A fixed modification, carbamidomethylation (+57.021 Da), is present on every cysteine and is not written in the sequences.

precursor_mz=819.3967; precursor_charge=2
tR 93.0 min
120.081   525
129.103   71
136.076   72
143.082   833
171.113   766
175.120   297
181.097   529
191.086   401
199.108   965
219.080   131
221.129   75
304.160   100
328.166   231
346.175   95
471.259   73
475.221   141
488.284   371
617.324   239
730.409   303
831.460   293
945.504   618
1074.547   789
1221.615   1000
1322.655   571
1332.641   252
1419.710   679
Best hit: SMPTFENTLEALER (prob. 0.70); else SMPTFENTIEALER (prob. 0.25)
Leucine and isoleucine cannot be told apart here.
Assignments, assuming the first:
| m/z | ion |
|---|---|
| 1221.615 | y10 |
| 199.108 | int(PT) |
| 1074.547 | y9 |
| 171.113 | int(PT-CO) |
| 1419.710 | y12 |
| 945.504 | y8 |
| 1322.655 | y11 |
| 181.097 | int(PT-H2O) |
| 120.081 | immonium F |
| 191.086 | a2 |
| 488.284 | y4 |
| 730.409 | y6 |
| 175.120 | y1 |
| 831.460 | y7 |
| 617.324 | y5 |
| 328.166 | int(PTF-H2O) |
| 475.221 | int(PTFE) |
| 219.080 | b2 |
| 304.160 | y2 |
| 346.175 | int(PTF) |
| 471.259 | y4-NH3 |

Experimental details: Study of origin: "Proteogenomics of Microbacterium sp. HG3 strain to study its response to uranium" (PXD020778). This one is from Microbacterium sp. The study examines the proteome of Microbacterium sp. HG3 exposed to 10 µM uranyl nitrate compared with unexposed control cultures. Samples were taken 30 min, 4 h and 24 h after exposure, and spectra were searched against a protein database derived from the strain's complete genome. Recorded for this sample: strain: HG3. Protein digestion was performed with trypsin. Instrument: Q Exactive HF.